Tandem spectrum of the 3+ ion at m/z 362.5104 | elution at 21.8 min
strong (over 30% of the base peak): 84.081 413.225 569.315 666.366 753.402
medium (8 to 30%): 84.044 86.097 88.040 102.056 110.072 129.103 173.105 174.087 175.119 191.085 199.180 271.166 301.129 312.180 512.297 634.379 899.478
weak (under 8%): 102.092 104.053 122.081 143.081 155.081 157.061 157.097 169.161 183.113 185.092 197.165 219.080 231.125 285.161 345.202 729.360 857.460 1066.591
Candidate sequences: {"NSMSPGVTHR": "confident"}
Elemental formula: C43H72N16O15S | Calculated monoisotopic mass: 1084.5084 Da | Matched intensity: 56% | Backbone bonds with an ion: 7 of 9 | Protein match: Myocyte-specific enhancer factor 2C (MEF2C, Q06413) | Protein positions: 180-189 | Organism: Homo sapiens | Precursor neutral mass: 1084.509 Da | Order not fixed by the main ion series: N1-M3
Labelled peaks:
m/z 104.053: immonium M
m/z 110.072: immonium H
m/z 129.103: internal GV-CO
m/z 155.081: internal PG
m/z 157.097: internal GV
m/z 174.087: a2
m/z 175.119: y1
m/z 185.092: internal SP
m/z 191.085: internal SM-CO
m/z 219.080: internal SM
m/z 285.161: y5++
m/z 312.180: y2
m/z 413.225: y3
m/z 512.297: y4
m/z 569.315: y5
m/z 666.366: y6
m/z 753.402: y7

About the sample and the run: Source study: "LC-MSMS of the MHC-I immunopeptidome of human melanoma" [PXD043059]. Taxon: Homo sapiens. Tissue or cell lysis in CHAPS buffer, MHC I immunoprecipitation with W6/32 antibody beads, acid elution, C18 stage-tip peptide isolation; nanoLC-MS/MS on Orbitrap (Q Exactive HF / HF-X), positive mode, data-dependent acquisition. No protease was used to prepare these peptides.